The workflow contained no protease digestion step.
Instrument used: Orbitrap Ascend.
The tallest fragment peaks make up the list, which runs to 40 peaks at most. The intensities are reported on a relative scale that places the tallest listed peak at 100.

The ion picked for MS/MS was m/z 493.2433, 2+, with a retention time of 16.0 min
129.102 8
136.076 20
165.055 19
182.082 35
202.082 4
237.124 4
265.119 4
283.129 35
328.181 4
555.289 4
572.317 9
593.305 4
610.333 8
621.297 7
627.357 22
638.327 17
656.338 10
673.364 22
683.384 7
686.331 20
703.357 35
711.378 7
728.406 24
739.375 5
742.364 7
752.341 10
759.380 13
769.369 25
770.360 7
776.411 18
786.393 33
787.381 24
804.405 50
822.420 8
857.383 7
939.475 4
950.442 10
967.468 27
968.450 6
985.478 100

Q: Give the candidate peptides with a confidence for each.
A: KKNSNMTY (high)

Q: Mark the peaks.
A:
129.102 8 unassigned
136.076 20 Imm-Y
165.055 19 unassigned
182.082 35 y1
202.082 4 internal NS
237.124 4 unassigned
265.119 4 y2-H2O
283.129 35 y2
328.181 4 unassigned
555.289 4 b5-NH3
572.317 9 b5
593.305 4 unassigned
610.333 8 unassigned
621.297 7 unassigned
627.357 22 unassigned
638.327 17 unassigned
656.338 10 unassigned
673.364 22 unassigned
683.384 7 unassigned
686.331 20 b6-NH3
703.357 35 b6
711.378 7 unassigned
728.406 24 unassigned
739.375 5 unassigned
742.364 7 unassigned
752.341 10 unassigned
759.380 13 unassigned
769.369 25 unassigned
770.360 7 unassigned
776.411 18 a7
786.393 33 b7-H2O
787.381 24 b7-NH3
804.405 50 b7
822.420 8 unassigned
857.383 7 y7
939.475 4 unassigned
950.442 10 unassigned
967.468 27 unassigned
968.450 6 unassigned
985.478 100 parent

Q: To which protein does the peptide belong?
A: ETS-related transcription factor Elf-3 (ELF3, P78545), residues 319 to 326.